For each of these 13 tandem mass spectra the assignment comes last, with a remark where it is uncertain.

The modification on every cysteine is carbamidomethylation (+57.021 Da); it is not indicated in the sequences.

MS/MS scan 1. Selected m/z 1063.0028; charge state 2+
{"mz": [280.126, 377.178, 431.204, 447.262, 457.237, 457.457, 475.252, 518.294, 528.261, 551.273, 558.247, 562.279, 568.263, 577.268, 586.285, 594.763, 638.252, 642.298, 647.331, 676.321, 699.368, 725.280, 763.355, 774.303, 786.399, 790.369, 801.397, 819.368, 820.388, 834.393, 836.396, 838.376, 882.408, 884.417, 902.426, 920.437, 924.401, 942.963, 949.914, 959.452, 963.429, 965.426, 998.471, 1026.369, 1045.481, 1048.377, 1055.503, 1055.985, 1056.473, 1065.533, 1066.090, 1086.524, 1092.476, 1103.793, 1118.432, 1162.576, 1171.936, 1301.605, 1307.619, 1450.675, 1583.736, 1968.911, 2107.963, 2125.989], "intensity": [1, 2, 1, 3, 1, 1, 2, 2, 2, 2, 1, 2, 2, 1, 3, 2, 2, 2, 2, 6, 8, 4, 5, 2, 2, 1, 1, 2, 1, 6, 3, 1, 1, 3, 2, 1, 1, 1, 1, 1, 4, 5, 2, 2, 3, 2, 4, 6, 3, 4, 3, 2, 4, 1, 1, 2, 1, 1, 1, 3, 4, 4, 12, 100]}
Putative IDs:
* LFDVAEGSTLEEASNNCIR - 99%
Mods: only the fixed ones
Peak identities: {"y4": 562.279, "y5": 676.321, "y6": 763.355, "y7": 834.393, "y8": 963.429, "y9": 1092.476, "y13": 1450.675, "y14 2+": 790.369, "b4": 475.252, "b9": 920.437, "b11": 1162.576, "y3-NH3": 431.204, "y10-NH3 2+": 594.763, "y17-NH3 2+": 924.401, "b4-H2O": 457.237, "b9-H2O": 902.426, "a4": 447.262}

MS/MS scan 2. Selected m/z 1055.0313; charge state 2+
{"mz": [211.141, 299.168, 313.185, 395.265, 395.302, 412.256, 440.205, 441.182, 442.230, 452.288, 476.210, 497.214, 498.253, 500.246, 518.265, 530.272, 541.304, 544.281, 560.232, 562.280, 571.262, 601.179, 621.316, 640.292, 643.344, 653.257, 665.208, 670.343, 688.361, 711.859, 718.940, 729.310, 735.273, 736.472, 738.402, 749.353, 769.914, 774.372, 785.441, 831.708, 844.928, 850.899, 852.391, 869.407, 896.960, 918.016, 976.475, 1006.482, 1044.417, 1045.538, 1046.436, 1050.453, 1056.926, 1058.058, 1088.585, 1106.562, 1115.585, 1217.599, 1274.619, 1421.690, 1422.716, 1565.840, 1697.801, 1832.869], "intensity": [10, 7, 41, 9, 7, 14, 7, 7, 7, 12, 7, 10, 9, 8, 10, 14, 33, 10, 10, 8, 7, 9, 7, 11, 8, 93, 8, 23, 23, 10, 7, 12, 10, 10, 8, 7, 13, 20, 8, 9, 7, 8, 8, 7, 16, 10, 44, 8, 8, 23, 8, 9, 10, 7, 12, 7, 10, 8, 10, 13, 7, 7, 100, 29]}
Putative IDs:
* VAEQLFFGQITTGAQDDLR - 90%
Mods: none
Peak identities: {"y4": 518.265, "y7": 774.372, "y9": 976.475, "y11": 1217.599, "y12": 1274.619, "y13": 1421.690, "b5": 541.304, "b6": 688.361, "y4-H2O": 500.246, "y16-NH3 2+": 896.960, "b6-H2O": 670.343, "b10-H2O": 1115.585, "GQI internal": 299.168, "AEQL internal": 442.230}

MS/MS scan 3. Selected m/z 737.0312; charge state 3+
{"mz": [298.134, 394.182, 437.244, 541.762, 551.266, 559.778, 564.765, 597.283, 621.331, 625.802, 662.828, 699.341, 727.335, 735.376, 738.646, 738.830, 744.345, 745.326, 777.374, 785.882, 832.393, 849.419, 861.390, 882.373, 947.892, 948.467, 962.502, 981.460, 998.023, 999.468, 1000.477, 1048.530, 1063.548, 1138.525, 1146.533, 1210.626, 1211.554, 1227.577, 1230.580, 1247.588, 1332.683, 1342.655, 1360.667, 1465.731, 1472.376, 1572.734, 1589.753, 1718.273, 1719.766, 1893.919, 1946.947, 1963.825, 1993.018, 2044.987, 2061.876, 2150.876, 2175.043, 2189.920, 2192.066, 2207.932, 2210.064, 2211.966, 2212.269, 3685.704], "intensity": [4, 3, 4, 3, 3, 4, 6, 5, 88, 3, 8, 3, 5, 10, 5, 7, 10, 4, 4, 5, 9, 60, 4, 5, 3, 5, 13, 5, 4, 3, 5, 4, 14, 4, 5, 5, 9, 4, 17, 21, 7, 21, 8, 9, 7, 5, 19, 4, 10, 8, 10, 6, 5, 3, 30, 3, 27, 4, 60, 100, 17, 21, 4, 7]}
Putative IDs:
* ESVGNKEPTGFTLNNPSYVR - 99%
Mods: none
Peak identities: {"y3": 437.244, "y5": 621.331, "y6": 735.376, "y7": 849.419, "y8": 962.502, "y9": 1063.548, "y10": 1210.626, "y13": 1465.731, "y17": 1893.919, "y18": 1993.018, "b7": 744.345, "b10": 999.468, "b11": 1146.533, "b12": 1247.588, "b13": 1360.667, "y7-NH3": 832.393, "y11-NH3 2+": 625.802, "b3-H2O": 298.134, "b10-H2O": 981.460, "b11-H2O 2+": 564.765, "b13-H2O": 1342.655, "b15-H2O 2+": 785.882}

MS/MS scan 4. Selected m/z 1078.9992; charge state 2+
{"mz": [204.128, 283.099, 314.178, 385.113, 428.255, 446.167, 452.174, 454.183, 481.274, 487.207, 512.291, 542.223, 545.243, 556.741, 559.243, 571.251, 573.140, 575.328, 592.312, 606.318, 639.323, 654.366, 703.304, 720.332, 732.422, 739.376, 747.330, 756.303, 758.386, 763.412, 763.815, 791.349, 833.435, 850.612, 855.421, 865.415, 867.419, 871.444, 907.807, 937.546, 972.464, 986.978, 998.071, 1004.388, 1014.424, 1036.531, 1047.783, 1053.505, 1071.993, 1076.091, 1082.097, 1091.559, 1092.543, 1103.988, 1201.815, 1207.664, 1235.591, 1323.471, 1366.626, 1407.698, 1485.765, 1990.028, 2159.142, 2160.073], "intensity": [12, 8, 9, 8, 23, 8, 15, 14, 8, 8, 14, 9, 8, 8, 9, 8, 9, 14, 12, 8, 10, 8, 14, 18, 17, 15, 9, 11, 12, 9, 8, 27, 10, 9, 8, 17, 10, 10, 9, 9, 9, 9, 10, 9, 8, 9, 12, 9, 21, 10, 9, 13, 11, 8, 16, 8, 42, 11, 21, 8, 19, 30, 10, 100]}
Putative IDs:
* TNLDEFAMGSGSTDGVFGPVR - 90%
Mods: none
Peak identities: {"y4": 428.255, "y5": 575.328, "y11": 1091.559, "y13": 1235.591, "y14": 1366.626, "b6": 720.332, "b7": 791.349, "b6-NH3": 703.304}

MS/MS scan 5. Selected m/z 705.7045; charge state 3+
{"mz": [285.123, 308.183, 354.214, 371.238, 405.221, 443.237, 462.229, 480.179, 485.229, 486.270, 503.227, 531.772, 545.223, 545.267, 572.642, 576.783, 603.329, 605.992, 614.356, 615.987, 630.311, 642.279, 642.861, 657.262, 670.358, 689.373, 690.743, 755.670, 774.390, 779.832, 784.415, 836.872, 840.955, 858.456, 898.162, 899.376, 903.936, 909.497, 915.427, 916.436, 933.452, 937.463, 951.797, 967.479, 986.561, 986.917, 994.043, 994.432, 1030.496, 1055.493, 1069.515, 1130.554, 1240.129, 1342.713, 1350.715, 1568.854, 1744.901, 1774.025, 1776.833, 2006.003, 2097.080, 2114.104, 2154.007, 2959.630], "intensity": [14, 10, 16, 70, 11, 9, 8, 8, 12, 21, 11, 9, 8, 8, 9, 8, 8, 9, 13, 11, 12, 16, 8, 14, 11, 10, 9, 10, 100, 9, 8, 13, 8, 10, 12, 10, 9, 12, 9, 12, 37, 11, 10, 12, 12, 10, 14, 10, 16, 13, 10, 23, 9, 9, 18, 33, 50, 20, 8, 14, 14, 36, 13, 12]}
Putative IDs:
* EGITFHFTPVLVCKDPVR - 90%
Mods: only the fixed ones
Peak identities: {"y3": 371.238, "y4": 486.270, "y5": 614.356, "y6": 774.390, "y8": 986.561, "y13 2+": 784.415, "y15 3+": 605.992, "b8": 933.452, "b9": 1030.496, "b15": 1744.901, "y3-NH3": 354.214, "b8-H2O": 915.427, "VCKD internal": 503.227}

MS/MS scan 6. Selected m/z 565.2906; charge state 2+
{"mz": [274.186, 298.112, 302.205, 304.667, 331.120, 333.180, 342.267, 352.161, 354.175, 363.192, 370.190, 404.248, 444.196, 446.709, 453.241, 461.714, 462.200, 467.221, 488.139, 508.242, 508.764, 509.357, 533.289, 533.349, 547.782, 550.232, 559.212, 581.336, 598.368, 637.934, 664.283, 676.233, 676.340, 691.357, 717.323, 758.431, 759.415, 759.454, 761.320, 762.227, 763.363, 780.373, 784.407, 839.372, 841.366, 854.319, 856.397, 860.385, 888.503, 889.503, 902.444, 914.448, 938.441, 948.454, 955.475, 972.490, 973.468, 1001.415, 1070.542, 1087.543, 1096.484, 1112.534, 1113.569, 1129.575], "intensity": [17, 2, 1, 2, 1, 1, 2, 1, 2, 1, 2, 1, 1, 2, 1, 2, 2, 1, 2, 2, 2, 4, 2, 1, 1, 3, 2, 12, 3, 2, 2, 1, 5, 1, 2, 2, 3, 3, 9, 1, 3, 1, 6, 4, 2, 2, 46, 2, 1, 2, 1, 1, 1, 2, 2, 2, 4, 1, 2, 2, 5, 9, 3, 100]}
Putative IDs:
* RLVPDCDVR - 99%
Mods: only the fixed ones
Peak identities: {"y2": 274.186, "y5": 664.283, "y6": 761.320, "y7": 860.385, "y8": 973.468, "b5": 581.336, "b7": 856.397, "b8": 955.475, "b7-NH3": 839.372, "b8-NH3": 938.441, "precursor": 1129.575, "PDCD internal": 488.139}

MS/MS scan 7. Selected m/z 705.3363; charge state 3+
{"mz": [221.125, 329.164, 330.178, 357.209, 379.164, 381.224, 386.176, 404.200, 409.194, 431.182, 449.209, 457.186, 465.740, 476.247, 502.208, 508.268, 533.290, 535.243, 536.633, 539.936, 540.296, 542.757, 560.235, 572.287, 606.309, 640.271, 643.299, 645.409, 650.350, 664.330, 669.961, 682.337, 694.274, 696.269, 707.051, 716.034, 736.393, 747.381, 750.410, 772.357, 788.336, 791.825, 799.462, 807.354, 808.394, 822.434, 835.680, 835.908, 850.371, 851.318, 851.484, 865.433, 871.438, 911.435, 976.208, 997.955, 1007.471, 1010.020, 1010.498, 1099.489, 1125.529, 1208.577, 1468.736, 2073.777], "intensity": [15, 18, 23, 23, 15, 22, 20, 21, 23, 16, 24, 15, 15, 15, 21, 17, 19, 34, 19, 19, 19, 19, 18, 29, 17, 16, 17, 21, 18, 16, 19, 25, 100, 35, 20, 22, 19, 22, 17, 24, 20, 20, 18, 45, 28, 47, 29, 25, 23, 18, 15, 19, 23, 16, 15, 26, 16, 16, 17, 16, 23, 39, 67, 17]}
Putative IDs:
* TDIIEHLEQEVLCMNNR - 90%
Mods: only the fixed ones
Peak identities: {"y5": 694.274, "y6": 807.354, "b5": 572.287, "b7": 822.434, "b8 2+": 476.247, "b10": 1208.577, "y3-NH3": 386.176}

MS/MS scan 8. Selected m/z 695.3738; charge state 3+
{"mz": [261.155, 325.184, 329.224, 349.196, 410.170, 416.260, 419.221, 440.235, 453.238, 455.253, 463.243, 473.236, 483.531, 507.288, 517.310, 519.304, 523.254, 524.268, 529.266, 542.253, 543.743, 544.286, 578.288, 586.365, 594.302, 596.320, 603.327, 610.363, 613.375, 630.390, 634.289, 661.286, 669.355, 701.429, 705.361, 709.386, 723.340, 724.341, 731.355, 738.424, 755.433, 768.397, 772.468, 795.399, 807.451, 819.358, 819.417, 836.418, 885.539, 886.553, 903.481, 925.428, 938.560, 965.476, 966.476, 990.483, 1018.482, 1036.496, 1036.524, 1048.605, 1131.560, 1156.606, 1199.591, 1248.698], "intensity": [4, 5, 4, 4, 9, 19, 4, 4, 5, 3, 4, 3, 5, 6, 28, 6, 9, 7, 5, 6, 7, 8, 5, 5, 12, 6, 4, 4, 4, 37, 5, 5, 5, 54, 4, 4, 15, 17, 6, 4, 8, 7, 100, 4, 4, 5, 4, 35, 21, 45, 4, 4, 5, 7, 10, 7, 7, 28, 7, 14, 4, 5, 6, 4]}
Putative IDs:
* ASHNLAELEAYLAALTQLR - 99%
Mods: none
Peak identities: {"y3": 416.260, "y4": 517.310, "y5": 630.390, "y6": 701.429, "y7": 772.468, "y8": 885.539, "y9": 1048.605, "y11": 1248.698, "b5": 523.254, "b6": 594.302, "b7": 723.340, "b8": 836.418, "b9": 965.476, "b10": 1036.496, "b11": 1199.591, "y5-NH3": 613.375, "y7-NH3": 755.433, "b10-H2O": 1018.482}

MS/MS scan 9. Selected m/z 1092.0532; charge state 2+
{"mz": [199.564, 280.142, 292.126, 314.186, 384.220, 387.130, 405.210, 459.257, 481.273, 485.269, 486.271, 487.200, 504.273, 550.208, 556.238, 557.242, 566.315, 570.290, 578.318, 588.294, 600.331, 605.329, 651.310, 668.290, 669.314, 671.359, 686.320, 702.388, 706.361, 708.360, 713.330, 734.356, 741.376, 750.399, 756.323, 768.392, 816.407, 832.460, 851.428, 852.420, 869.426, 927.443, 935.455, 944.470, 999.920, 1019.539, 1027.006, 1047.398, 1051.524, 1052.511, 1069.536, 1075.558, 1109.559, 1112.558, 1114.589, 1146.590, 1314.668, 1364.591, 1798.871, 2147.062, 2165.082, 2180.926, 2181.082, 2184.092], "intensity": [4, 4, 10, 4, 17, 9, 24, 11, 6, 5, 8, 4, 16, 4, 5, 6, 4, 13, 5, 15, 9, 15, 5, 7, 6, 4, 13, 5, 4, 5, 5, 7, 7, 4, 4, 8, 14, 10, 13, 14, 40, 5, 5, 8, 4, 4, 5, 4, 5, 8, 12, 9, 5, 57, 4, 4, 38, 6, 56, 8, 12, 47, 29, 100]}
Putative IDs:
* QYLVTYTPAAGGETQEVTVR - 90%
Mods: none
Peak identities: {"y7": 832.460, "y10": 1075.558, "y11": 1146.590, "y13": 1314.668, "y14 2+": 708.360, "b2": 292.126, "b3": 405.210, "b4": 504.273, "b5": 605.329, "b6": 768.392, "b7": 869.426, "y8-NH3": 944.470, "b4-H2O": 486.271, "b5-NH3": 588.294, "b7-H2O": 851.428, "b7-NH3": 852.420, "b9-H2O": 1019.539}

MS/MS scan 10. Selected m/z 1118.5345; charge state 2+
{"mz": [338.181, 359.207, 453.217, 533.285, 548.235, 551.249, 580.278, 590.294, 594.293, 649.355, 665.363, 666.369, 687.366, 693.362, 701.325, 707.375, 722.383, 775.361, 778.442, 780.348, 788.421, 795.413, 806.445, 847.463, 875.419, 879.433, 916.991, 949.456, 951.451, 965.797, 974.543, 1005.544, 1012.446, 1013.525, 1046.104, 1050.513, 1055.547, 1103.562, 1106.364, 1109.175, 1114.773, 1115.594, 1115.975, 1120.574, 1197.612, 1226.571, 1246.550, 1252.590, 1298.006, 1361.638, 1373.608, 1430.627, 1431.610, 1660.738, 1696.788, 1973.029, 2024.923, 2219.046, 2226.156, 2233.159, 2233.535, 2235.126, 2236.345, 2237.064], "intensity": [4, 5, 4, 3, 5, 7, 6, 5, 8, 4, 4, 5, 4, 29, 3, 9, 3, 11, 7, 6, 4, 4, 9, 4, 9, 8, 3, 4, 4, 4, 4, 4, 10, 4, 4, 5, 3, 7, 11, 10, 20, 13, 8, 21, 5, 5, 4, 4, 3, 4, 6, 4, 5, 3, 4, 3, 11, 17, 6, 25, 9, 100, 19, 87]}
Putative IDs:
* LVYM(+15.99)GLLGYCTGLMDNMLR - 90%
Mods: oxidation on M4
Peak identities: {"y4": 533.285, "y8": 949.456, "y9": 1050.513, "y11": 1373.608, "y12": 1430.627, "b5": 580.278, "b6": 693.362, "b7": 806.445, "y15-NH3": 1696.788, "a6": 665.363}

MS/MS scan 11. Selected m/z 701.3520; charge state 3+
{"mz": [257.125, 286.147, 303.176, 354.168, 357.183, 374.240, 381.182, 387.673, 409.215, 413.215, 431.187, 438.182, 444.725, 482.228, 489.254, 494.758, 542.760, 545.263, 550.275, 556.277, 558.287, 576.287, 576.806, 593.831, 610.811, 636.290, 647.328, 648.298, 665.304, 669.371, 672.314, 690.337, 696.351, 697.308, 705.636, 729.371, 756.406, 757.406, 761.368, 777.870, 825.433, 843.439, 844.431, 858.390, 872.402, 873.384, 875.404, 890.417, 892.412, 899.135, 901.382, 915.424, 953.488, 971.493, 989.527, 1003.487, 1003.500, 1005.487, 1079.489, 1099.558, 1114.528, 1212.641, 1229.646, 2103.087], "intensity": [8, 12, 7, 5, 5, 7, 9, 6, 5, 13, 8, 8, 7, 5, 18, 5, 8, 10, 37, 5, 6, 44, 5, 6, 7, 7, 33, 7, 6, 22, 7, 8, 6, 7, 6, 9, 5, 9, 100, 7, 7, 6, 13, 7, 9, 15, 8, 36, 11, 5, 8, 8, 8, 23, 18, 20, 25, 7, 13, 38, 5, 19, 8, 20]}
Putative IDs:
* ALSHFLSSQQLENASWQR - 99%
Mods: none
Peak identities: {"y2": 303.176, "y3": 489.254, "y4": 576.287, "y5": 647.328, "y6": 761.368, "y6 2+": 381.182, "y7": 890.417, "y8": 1003.500, "b4": 409.215, "b5": 556.277, "b6": 669.371, "b7": 756.406, "b8": 843.439, "b9": 971.493, "b10": 1099.558, "b10 2+": 550.275, "b11": 1212.641, "y2-NH3": 286.147, "y4-H2O": 558.287, "y7-H2O": 872.402, "y7-NH3": 873.384, "y9-NH3": 1114.528, "y11-NH3 2+": 665.304, "b8-H2O": 825.433, "b8-H2O 2+": 413.215, "b9-H2O": 953.488, "QQ internal": 257.125, "SSQQ internal": 431.187}

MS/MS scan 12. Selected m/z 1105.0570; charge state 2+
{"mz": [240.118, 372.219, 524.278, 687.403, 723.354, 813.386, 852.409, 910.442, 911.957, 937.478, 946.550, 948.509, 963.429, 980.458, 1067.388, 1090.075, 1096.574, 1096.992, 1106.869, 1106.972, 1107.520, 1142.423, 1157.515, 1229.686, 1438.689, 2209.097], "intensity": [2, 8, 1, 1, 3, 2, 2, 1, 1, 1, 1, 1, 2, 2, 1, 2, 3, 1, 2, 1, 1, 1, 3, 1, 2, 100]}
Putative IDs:
* HTVWQAEQPVSQMTTLPQK - 90%
Mods: none
Peak identities: {"y3": 372.219, "y6": 687.403, "b6": 723.354, "b7": 852.409, "b8": 980.458, "b8-NH3": 963.429, "b16-H2O 2+": 910.442, "precursor": 2209.097}

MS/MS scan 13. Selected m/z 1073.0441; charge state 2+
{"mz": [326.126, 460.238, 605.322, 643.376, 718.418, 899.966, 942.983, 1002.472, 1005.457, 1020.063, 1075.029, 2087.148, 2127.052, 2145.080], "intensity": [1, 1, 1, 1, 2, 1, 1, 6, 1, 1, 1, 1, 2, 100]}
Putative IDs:
* VYSPSVLFLHPDMGIGGAER - 60%
* something unlisted - 40%
Peak identities: {"y10": 1002.472, "precursor": 2145.080}

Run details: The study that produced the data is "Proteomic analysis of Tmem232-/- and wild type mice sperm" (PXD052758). The origin of the sample is Mus musculus. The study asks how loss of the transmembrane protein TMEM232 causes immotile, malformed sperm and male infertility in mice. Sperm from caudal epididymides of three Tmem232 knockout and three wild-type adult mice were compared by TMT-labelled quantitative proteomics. Proteins were digested with trypsin. The data come from timsTOF Pro. The peak lists were processed by MaxQuant, which moves fragments of known charge to their 1+ m/z.